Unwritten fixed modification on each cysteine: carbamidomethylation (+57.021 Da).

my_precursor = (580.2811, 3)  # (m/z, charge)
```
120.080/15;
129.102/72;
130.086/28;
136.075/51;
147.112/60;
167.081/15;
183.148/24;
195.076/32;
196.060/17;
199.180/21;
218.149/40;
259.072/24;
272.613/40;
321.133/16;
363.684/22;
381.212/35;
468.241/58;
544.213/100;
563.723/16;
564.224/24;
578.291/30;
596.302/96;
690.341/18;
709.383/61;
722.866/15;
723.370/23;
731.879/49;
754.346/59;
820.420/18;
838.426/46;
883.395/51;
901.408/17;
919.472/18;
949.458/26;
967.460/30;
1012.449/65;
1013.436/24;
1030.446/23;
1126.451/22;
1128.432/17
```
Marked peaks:
y(1) +K 147.112
y(2) +A 218.149
y(3) +Y 381.212
y(4) +S 468.241
y(5) +Q 596.302
y(6) +I 709.383
y(7) +E 838.426
y(8) +E 967.460
y(12)²⁺ 731.879
b(7) 901.408
b(8) +E 1030.446
y(1)-H2O 129.102
y(1)-NH3 130.086
y(5)-H2O 578.291
y(7)-H2O 820.420
y(8)-H2O 949.458
y(12)-H2O²⁺ 722.866
y(12)-NH3²⁺ 723.370
b(2)-H2O 259.072
b(4)-H2O 544.213
b(4)-H2O²⁺ 272.613
b(6)-H2O 754.346
b(7)-H2O 883.395
imm. Y 136.075
Interpretation: EM[Oxidation]ERPLEEIQSYAK
Match confidence: near certain, 99%
Also possible: nothing close
Mods: oxidation on M2 | Formula: C74H119N19O27S | Calculated monoisotopic mass: 1737.8244 Da | Precursor error: -1.7 ppm | Share of listed intensity explained: 74% | Bonds covered: 9 of 13 | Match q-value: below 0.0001 | From protein: Chromatin-remodeling complex ATPase chain isw-1 (isw-1, P41877) | Location: 828-841 | Species: Caenorhabditis elegans

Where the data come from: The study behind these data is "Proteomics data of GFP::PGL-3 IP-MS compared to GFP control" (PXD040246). Sample origin: Caenorhabditis elegans. Proteolysis: trypsin. The instrument was Orbitrap Exploris 480, and the fragmentation method was HCD.